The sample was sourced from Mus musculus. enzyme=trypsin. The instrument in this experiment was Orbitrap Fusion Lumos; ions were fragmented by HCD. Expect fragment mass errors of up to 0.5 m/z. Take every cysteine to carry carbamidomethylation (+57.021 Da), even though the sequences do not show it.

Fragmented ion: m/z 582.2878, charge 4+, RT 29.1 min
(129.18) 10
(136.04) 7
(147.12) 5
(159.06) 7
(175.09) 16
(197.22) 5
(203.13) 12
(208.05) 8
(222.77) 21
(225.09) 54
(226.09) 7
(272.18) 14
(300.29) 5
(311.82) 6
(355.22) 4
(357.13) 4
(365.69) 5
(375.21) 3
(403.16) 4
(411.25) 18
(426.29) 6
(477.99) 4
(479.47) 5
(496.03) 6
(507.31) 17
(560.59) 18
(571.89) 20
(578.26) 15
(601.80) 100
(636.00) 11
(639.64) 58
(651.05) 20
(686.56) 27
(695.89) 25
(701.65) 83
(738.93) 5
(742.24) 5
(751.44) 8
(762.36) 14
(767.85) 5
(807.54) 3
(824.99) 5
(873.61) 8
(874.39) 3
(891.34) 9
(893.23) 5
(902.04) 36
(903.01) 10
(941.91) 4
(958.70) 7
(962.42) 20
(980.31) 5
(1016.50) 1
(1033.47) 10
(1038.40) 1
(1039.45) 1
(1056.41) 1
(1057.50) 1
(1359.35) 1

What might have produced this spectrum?
#1 SHWLGPNYTKEGPEGNDIRR (prob. 99%)

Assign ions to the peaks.
175.09 -> y1 +R, 222.77 -> y3^2 +IR, 365.69 -> y6^2 +GND, 571.89 -> y10^2, 636.00 -> y11^2 +K, 686.56 -> y12^2 +T, 767.85 -> y13^2 +Y, 824.99 -> y14^2 +N, 873.61 -> y15^2 +P, 902.04 -> y16^2 +G, 601.80 -> y16^3, 958.70 -> y17^2 +L, 639.64 -> y17^3, 701.65 -> y18^3 +W, 225.09 -> b2 +SH, 411.25 -> b3 +W, 1056.41 -> b9, 941.91 -> b17^2, 426.29 -> y3-H2O, 136.04 -> imm(Y), 159.06 -> imm(W)